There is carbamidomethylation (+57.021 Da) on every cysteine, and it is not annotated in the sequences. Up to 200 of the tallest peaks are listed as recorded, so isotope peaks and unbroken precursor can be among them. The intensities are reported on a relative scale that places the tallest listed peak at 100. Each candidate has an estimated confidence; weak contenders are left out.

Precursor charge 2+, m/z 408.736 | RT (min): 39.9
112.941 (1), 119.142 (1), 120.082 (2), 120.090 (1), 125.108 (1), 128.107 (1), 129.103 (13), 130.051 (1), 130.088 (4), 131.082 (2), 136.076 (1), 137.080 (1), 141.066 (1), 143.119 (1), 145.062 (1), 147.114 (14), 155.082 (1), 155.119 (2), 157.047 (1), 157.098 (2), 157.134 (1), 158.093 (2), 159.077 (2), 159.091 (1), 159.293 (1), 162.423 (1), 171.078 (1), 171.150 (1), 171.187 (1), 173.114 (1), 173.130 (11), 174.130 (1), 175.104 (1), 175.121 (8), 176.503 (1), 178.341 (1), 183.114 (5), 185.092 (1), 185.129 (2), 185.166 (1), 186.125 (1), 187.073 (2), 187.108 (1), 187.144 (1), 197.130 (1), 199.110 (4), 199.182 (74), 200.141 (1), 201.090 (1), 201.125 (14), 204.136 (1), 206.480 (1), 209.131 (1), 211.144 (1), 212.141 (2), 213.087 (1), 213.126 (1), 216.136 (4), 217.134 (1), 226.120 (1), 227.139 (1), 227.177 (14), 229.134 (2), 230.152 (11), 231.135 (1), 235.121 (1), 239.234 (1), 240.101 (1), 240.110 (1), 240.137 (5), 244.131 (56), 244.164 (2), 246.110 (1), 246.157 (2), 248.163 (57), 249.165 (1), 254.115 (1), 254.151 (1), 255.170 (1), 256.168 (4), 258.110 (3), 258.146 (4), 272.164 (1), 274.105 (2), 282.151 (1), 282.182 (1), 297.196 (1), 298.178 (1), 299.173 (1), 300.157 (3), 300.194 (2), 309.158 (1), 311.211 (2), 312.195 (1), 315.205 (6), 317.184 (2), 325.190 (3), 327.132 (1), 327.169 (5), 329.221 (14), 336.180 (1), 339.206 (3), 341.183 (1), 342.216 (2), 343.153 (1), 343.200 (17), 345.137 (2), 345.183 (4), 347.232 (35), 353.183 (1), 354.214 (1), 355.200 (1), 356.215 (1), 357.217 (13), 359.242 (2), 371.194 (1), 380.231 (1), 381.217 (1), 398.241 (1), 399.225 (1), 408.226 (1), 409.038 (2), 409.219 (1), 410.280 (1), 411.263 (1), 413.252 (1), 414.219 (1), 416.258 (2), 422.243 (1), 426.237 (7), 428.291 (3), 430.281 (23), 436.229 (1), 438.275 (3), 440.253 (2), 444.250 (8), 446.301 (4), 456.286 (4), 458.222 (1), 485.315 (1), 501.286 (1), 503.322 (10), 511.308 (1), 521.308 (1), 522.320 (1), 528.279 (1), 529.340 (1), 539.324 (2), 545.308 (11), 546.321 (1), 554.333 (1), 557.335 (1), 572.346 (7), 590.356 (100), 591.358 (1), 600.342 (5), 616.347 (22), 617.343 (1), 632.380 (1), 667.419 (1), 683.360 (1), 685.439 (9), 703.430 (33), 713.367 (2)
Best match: LSADALAR (high)
Mods: none
Chemical formula: C34H61N11O12
Matched intensity: 14%
Stretches of unproven order: L1-S2
Fragment matches:
158.093: y1-NH3
173.130: a2
175.121: y1
183.114: b2-H2O
201.125: b2
229.134: y2-NH3
246.157: y2
254.151: b3-H2O
272.164: b3
342.216: y3-NH3
359.242: y3
413.252: y4-NH3
430.281: y4
528.279: y5-NH3
545.308: y5
616.347: y6

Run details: Digestion: trypsin. Instrument and fragmentation method: Orbitrap Fusion Lumos, HCD.